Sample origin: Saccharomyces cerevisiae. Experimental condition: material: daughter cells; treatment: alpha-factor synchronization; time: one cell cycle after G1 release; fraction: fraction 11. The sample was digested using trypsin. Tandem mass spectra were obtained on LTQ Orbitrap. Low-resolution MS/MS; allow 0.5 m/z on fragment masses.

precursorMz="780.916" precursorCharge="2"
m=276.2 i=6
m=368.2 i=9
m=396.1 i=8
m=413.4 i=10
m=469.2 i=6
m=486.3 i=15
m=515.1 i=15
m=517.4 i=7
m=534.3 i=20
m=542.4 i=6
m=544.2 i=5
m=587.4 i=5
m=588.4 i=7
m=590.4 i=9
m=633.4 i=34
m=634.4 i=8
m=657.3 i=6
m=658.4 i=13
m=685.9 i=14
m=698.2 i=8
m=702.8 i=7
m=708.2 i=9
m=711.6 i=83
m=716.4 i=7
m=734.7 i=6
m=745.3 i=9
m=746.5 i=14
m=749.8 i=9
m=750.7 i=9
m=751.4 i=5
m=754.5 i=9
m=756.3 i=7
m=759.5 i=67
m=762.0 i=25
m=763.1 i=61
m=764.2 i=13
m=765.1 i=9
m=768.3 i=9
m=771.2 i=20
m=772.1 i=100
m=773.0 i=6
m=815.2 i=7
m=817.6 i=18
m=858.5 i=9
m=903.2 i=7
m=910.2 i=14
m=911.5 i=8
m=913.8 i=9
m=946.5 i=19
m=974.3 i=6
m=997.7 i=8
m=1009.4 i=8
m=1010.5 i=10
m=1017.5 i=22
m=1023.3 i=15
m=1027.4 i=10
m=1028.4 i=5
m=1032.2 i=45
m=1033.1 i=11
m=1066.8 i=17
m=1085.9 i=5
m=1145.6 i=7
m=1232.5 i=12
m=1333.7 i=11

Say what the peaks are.
517.4 [y5-NH3], 534.3 [y5], 544.2 [b5], 587.4 [a6], 633.4 [y6], 634.4 [y6 13C], 716.4 [a7], 746.5 [y7], 772.1 [p-H2O²⁺], 815.2 [b8], 817.6 [y8], 911.5 [b9-NH3], 946.5 [y9], 1009.4 [b10-H2O], 1010.5 [b10-NH3], 1017.5 [y10], 1027.4 [b10], 1028.4 [b10 13C], 1145.6 [y11], 1232.5 [y12], 1333.7 [y13]

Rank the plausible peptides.
LNTSQAEAIVNSVSK
Confidence: secure, 99%

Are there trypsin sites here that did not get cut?
None.

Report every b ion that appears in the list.
b5, b8 and b10.